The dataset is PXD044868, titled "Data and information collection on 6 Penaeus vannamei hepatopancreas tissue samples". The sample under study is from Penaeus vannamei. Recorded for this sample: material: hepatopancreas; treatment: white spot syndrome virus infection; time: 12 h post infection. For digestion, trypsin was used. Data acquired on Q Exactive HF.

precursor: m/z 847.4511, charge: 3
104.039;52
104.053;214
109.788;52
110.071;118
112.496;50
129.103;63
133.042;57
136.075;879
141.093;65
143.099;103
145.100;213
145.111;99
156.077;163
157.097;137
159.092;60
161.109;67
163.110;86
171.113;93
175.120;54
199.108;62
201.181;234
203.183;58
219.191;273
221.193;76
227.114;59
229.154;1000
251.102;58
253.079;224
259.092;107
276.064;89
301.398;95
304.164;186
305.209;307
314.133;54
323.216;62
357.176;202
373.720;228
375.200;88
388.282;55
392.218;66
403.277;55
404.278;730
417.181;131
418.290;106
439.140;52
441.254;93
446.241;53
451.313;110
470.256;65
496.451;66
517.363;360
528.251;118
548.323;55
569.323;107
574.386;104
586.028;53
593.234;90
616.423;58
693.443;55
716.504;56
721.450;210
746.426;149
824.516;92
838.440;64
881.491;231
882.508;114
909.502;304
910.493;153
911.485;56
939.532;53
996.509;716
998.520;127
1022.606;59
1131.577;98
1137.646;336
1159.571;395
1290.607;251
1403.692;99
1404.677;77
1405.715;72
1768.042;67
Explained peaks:
229.15: y2
392.22: y3
824.52: y4
939.53: y5
1137.65: y7
569.32: y7^2
404.28: b1
517.36: b2
574.39: b3
721.45: b4
881.49: b5
996.51: b6
1159.57: b7
1290.61: b8
1403.69: b9
1131.58: a7
171.11: internal-LG
199.11: internal-PT
276.06: internal-C(+57.02)D
314.13: internal-PTD
104.05: immonium M
133.04: immonium C(cam)
136.08: immonium Y
305.21: intact tag
Peptide call: (+304.21)-VLGFC(+57.02)DYMLPTDK(+304.21)YPL [99%]
Elemental formula: C104[13C]14H182N24[15N]2O31S2 | Monoisotopic mass: 2539.3316 Da | Matched intensity: 53% | Cleavages seen: 13 of 15 | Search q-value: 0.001